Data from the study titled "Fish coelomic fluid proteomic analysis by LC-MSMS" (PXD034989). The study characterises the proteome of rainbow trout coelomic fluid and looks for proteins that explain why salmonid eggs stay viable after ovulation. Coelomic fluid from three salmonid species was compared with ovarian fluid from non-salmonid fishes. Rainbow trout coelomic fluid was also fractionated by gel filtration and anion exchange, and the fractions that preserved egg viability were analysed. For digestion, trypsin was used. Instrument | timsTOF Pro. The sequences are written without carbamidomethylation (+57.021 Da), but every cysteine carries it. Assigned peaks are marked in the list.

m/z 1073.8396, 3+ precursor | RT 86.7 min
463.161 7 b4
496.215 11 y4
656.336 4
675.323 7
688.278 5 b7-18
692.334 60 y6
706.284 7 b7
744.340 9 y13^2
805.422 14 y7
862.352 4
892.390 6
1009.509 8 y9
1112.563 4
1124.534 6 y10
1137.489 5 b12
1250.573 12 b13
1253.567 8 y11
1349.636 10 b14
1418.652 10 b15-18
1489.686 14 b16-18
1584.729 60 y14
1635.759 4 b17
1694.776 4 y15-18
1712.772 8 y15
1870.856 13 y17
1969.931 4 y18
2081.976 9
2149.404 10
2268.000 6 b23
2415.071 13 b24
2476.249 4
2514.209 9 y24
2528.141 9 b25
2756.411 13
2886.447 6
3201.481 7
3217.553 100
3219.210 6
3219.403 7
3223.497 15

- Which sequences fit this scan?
  AMMEGSVSSGSLLVSAQPYAEDGFLPVSM(+15.99)SR - 99%

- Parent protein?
  Zona pellucida sperm-binding protein 3 (si:ch211-67f13.7, A0A8C9X1A7, Sander lucioperca), residues 383 to 413.

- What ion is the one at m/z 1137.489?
  m/z 1137.489 represents b12, namely the first 12 residues (AMMEGSVSSGSL), charge 1+.